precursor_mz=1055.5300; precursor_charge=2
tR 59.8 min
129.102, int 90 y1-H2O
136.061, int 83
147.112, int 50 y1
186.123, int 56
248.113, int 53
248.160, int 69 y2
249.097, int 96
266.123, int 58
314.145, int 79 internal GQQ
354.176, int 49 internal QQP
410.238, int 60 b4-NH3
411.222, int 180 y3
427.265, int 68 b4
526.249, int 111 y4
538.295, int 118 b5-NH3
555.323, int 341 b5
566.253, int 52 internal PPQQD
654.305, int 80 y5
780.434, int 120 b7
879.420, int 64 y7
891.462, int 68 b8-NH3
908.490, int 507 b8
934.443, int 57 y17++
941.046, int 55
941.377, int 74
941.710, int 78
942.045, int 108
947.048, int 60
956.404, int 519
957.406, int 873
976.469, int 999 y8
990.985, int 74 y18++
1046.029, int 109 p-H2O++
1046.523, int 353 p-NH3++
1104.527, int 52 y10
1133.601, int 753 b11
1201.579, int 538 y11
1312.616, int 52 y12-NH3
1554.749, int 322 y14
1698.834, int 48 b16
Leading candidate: KIGQQPQQPGAPPQQDYTK with an M+1 precursor
Chance of being right: 90%
Alternatives: none in contention
Modified residues: none
Explained intensity: 72%
Cleavages seen: 14 of 18
Protein match: Far upstream element-binding protein 2 (KHSRP, Q92945)
Protein positions: 628-646
Species: Homo sapiens
Observed mass: 2109.045 Da (M+1 peak)

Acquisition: Source species: Homo sapiens. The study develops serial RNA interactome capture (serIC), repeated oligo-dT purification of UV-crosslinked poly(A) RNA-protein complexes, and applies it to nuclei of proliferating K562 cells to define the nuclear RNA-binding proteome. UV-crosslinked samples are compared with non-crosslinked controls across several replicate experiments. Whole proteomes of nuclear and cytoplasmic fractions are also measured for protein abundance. Protein cleavage by trypsin. How were the ions fragmented? By HCD.